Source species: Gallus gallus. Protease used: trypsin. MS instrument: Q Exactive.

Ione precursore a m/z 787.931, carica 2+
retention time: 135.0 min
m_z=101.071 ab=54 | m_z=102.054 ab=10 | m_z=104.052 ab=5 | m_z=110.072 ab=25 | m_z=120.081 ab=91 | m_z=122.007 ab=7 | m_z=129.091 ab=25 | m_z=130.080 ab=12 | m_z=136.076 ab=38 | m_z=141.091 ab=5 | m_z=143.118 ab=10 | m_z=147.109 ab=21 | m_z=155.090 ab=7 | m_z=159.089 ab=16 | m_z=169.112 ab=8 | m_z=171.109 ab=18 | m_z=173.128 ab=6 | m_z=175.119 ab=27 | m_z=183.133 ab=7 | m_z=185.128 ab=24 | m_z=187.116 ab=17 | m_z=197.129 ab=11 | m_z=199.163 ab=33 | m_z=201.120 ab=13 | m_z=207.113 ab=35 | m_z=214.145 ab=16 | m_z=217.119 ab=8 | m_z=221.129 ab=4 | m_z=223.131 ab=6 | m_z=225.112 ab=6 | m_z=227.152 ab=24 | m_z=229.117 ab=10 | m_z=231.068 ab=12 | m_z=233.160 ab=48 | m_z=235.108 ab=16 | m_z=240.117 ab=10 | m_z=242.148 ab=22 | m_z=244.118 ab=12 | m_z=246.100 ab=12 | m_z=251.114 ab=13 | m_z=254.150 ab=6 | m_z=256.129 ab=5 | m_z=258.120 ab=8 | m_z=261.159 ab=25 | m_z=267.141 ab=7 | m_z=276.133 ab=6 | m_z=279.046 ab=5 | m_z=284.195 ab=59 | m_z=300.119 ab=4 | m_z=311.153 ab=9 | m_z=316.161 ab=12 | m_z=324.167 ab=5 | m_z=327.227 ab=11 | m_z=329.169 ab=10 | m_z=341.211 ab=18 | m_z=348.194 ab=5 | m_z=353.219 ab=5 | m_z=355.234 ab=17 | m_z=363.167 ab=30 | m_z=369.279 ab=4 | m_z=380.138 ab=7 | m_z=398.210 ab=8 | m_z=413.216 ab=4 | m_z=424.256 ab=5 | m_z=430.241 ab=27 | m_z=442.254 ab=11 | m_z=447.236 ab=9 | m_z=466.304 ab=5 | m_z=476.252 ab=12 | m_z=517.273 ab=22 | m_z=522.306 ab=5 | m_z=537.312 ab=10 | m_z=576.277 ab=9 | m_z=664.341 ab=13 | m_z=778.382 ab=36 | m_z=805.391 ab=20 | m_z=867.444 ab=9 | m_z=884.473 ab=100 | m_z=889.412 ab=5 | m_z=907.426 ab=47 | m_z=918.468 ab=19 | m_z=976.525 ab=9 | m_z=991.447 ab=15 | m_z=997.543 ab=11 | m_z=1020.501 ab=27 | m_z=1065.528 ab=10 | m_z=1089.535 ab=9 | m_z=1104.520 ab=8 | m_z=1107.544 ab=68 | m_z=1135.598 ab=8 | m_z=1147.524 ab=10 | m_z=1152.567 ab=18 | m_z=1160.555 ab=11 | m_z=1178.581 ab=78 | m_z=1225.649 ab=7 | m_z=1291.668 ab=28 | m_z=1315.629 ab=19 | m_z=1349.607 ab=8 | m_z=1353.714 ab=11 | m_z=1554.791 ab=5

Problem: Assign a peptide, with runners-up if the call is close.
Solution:
- GLIIASLENFSPASR, probability 99%

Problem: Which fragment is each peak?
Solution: Imm-F 120.08, y11 1178.58, y10 1107.54, b3 284.20, y8 907.43, y7 778.38, y12 1291.67, y4 430.24, y1 175.12, y9 1020.50, y5 517.27, y6 664.34, y3-NH3 316.16, a2 143.12, Imm-E 102.05, y10-H2O 1089.54, b12-NH3 1225.65, y8-H2O 889.41, int SPA 256.13, y4-NH3 413.22

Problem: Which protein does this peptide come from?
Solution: Cytochrome b-c1 complex subunit 2, mitochondrial (UQCRC2, A0A8V0YZL1), residues 83 to 97; it is shared, with other genes numbering 1.

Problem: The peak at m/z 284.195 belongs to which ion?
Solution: Peak at m/z 284.195, assigned b3: the first 3 residues (GLI), charge 1+.